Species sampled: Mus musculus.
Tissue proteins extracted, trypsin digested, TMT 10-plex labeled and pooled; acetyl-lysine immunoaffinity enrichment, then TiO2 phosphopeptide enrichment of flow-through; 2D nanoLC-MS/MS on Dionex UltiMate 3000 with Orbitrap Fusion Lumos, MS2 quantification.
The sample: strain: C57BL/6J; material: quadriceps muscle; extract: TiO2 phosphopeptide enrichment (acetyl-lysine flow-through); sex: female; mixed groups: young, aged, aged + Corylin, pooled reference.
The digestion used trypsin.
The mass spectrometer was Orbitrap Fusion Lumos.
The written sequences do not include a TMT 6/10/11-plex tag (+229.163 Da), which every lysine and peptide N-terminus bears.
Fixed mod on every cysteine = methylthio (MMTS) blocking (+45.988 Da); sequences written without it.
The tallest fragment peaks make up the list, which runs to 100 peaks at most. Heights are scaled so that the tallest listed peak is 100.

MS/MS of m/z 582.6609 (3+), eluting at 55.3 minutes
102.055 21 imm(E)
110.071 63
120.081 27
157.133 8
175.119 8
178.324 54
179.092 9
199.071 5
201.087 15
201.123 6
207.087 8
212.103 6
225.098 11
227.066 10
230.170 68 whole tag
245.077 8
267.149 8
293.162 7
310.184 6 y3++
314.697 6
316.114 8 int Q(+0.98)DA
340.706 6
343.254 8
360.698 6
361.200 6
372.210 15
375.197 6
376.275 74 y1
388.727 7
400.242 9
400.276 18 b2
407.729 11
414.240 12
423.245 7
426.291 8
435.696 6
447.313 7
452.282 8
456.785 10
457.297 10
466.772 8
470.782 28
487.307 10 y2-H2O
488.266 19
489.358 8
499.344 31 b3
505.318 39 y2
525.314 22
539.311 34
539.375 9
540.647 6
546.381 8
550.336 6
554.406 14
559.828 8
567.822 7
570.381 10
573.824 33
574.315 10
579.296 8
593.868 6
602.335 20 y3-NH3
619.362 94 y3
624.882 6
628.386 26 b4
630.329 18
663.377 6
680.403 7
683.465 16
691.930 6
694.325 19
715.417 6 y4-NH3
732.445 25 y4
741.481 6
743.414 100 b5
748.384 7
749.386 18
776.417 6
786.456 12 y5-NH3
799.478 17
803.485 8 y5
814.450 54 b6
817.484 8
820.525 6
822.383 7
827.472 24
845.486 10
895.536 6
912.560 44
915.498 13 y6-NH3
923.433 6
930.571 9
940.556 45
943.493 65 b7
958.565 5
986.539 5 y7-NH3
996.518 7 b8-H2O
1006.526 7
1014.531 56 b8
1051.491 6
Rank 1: GLVQ(+0.98)DAEAINEK, near certain, 99%
Chemical formula: C70[13C]8H130N16[15N]2O26
Monoisotopic mass: 1744.9613 Da
Share of listed intensity explained: 44%
Cleavages seen: 10 of 11
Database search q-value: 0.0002
From protein: Laminin subunit alpha-2 (Lama2, Q60675)
Location: 1680-1691
Species: Mus musculus
Measured neutral mass: 1744.961 Da
Order not shown by the fragments: G1-L2